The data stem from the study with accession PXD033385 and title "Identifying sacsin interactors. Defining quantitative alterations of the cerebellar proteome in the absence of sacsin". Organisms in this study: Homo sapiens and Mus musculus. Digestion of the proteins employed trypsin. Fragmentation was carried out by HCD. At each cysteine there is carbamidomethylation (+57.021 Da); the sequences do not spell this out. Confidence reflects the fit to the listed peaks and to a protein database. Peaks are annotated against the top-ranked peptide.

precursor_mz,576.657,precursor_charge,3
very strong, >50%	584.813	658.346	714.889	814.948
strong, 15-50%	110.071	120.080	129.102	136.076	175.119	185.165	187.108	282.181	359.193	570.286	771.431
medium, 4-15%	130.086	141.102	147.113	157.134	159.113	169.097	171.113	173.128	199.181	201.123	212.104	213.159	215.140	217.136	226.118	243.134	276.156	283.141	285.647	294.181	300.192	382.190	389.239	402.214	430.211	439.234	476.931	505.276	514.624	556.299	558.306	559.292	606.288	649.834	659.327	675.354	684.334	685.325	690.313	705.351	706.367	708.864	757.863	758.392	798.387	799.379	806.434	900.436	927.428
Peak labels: H immonium = 110.071, F immonium = 120.080, a(2) = 159.113, b(2)-18 = 169.097, int(SI-28) = 173.128, y(1) = 175.119, b(2) = 187.108, int(SI) = 201.123, int(TL) = 215.140, b(3)-18 = 282.181, b(3) = 300.192, y(12)^3+ = 476.931, y(13)^3+ = 514.624, y(9)^2+ = 556.299, y(10)^2+ = 584.813, y(11)-17^2+ = 649.834, y(11)^2+ = 658.346, y(12)^2+ = 714.889, y(13)^2+ = 771.431, y(14)-17^2+ = 806.434, y(14)^2+ = 814.948
Likeliest peptide: VSILFGHENRVSTLR [99%]
PTMs: none
Theoretical neutral mass: 1726.9479 Da
Explained intensity: 57%
Bonds covered: 7 of 14
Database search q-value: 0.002
Looks chimeric with: LMHLTSDELNPNPDK, charge 3, m/z 575.28; its peaks: y(1) = 147.113, y(3) = 359.193, b(3) = 382.190, y(5) = 570.286, y(6) = 684.334, b(7) = 798.387, b(8) = 927.428